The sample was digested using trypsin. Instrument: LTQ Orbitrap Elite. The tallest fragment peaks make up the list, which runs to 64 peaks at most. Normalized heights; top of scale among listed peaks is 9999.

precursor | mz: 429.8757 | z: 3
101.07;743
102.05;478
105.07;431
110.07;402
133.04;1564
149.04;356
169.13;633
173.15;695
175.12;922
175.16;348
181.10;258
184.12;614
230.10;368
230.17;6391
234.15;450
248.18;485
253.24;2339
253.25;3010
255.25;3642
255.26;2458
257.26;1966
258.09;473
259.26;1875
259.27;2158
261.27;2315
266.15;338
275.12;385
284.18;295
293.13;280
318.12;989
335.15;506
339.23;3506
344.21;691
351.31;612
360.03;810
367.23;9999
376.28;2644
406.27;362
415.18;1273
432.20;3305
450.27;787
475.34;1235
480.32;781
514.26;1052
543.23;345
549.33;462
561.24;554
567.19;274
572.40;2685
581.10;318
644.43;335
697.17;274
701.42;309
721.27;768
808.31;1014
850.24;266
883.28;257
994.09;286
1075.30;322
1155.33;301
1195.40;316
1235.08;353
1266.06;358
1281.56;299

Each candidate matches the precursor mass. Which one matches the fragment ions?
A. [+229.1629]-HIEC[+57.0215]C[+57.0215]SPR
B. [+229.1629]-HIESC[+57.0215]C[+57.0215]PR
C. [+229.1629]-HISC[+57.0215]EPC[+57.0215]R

Result: C, [+229.1629]-HISC[+57.0215]EPC[+57.0215]R.

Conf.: 0.99
Fragment matches: [(102.05, "imm E"), (110.07, "imm H"), (133.04, "imm C(cam)"), (175.12, "y1"), (184.12, "b1++"), (230.17, "cleaved tag"), (284.18, "b3++"), (318.12, "y2-NH3"), (335.15, "y2"), (339.23, "a1"), (367.23, "b1"), (415.18, "y3-NH3"), (432.20, "y3"), (480.32, "b2"), (543.23, "y4-H2O"), (549.33, "b3-H2O"), (561.24, "y4"), (721.27, "y5"), (808.31, "y6")]